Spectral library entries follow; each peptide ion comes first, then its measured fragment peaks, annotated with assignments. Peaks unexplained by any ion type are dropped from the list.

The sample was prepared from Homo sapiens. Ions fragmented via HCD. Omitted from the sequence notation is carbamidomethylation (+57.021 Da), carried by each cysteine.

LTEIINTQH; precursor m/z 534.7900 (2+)
110.071	30	imm. H
156.077	46	y1
187.144	93	a2
197.128	86	b2-H2O
203.103	29	int. TE-CO
213.087	13	int. TE-H2O
215.139	100	b2
216.097	11	int. NT
228.134	16	int. IN
231.097	62	int. TE
243.134	17	int. EI
266.125	15	y2-H2O
267.108	20	y2-NH3
284.134	17	y2
326.172	66	b3-H2O
329.182	5	int. INT
344.184	46	b3
385.183	34	y3
429.270	11	a4
457.263	13	b4
481.215	14	y4-H2O
482.199	6	y4-NH3
499.225	62	y4
594.301	6	y5-H2O
595.287	6	y5-NH3
612.310	80	y5
725.394	44	y6
836.429	23	y7-H2O
837.412	11	y7-NH3
854.436	42	y7
955.481	22	y8
Confidence: good, 90%